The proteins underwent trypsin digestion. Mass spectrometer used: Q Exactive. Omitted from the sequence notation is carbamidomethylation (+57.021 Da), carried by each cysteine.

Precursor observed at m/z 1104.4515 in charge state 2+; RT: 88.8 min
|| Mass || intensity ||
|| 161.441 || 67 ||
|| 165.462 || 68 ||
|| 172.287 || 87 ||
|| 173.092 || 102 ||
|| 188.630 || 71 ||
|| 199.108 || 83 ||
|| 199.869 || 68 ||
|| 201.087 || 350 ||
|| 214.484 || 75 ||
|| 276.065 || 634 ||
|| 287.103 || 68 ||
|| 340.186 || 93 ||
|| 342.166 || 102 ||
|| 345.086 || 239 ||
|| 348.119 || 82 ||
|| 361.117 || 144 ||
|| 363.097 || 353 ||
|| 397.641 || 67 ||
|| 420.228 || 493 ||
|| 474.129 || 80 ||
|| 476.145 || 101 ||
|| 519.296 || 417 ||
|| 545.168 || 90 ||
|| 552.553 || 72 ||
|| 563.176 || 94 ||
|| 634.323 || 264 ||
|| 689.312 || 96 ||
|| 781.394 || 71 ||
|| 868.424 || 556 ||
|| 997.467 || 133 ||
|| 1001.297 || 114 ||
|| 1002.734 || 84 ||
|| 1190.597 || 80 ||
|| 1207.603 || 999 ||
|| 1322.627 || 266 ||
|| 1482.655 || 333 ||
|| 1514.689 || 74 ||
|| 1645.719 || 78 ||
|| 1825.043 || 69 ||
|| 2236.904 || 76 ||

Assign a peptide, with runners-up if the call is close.
AECDSYCDPLESFDVCLK (very high)

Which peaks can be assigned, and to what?
173.092 a2, 201.087 b2, 276.065 internal-CD, 340.186 internal-PLE, 345.086 internal-CDS-H2O, 361.117 b3, 363.097 internal-CDS, 420.228 y3, 476.145 b4, 519.296 y4, 545.168 b5-H2O, 563.176 b5, 634.323 y5, 689.312 internal-PLESFD, 781.394 y6, 868.424 y7, 997.467 y8, 1001.297 b8, 1207.603 y10, 1322.627 y11, 1482.655 y12, 1645.719 y13

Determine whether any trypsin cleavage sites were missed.
No site was missed.

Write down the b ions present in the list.
b2, b3, b4, b5 and b8.